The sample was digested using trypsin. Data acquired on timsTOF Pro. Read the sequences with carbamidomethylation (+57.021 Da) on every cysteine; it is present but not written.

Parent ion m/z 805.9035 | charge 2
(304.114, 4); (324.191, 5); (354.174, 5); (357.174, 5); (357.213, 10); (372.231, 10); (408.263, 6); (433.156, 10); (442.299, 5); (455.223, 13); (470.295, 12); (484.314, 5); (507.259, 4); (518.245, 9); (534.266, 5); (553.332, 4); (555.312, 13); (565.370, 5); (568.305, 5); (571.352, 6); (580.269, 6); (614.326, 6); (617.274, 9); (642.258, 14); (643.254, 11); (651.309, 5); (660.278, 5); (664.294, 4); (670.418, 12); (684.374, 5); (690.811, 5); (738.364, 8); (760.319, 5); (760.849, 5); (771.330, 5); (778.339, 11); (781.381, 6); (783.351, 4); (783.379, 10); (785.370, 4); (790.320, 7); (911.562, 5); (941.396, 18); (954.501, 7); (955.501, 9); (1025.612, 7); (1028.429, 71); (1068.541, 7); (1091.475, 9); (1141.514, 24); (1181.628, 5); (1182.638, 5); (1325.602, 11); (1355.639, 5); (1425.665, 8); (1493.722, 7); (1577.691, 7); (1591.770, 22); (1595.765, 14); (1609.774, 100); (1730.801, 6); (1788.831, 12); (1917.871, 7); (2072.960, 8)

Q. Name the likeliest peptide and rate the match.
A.
- VGVTLISYDESWNK | high

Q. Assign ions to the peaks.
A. b4 at 357.21; a5 at 442.30; b5 at 470.30; y4 at 534.27; b6-H2O at 565.37; b7 at 670.42; y6-H2O at 760.32; y6 at 778.34; y7 at 941.40; y8 at 1028.43; y9 at 1141.51; y11 at 1355.64; y13-H2O at 1493.72

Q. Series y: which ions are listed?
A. y4, y6, y7, y8, y9 and y11.

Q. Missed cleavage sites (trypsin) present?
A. Missed sites: 0.